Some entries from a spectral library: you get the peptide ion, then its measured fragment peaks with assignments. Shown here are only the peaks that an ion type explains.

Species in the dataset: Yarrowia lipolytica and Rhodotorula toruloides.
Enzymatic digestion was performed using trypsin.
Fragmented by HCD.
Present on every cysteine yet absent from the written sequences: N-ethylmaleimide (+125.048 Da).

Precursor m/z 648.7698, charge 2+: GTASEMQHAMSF
253.117/999 y2 | 1044.422/783 b10 | 166.085/559 y1 | 913.381/490 b9 |
1067.423/490 y9 | 212.101/395 b3-H2O | 851.352/375 y7 | 120.080/360 imm(F) |
159.075/293 b2 | 980.399/285 y8 | 131.080/270 a2 | 1138.467/268 y10 |
592.254/264 y5 | 141.065/243 b2-H2O | 895.381/156 b9-H2O | 559.216/153 b6-H2O |
1026.409/152 b10-H2O | 468.204/151 int(MQHA) | 1131.452/137 b11 | 110.070/134 imm(H) |
235.106/124 y2-H2O | 317.143/112 b4
P(correct): 99%

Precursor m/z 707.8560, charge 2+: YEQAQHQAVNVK
699.343/999 precursor-NH3 2+ | 795.445/972 y7 | 561.804/634 y10 2+ | 360.223/627 y3 |
1055.490/625 b9 | 553.290/612 y10-NH3 2+ | 1169.531/510 b10 | 994.541/501 y9 |
421.171/454 b3 | 147.111/453 y1 | 293.111/440 b2 | 136.075/436 imm(Y) |
1268.596/427 b11 | 265.117/424 a2 | 626.323/413 y11 2+ | 923.505/397 y8 |
246.180/397 y2 | 530.329/367 y5 | 658.388/357 y6 | 885.384/305 b7 |
956.420/302 b8 | 757.325/287 b6 | 459.292/283 y4 | 1122.598/282 y10 |
492.205/272 b4 | 585.267/241 b10 2+ | 130.085/193 y1-NH3 | 129.101/183 y1-H2O |
634.808/178 b11 2+ | 343.195/166 y3-NH3 | 617.317/141 y11-H2O 2+ | 698.846/133 precursor-H2O 2+ |
620.268/133 b5 | 497.776/117 y9 2+ | 641.362/113 y6-NH3 | 1105.569/108 y10-NH3 |
906.480/106 y8-NH3 | 478.711/99 b8 2+ | 214.118/98 int(VN) | 328.162/82 int(QAQ) |
266.124/73 int(QH) | 110.070/67 imm(H)
P(correct): 99%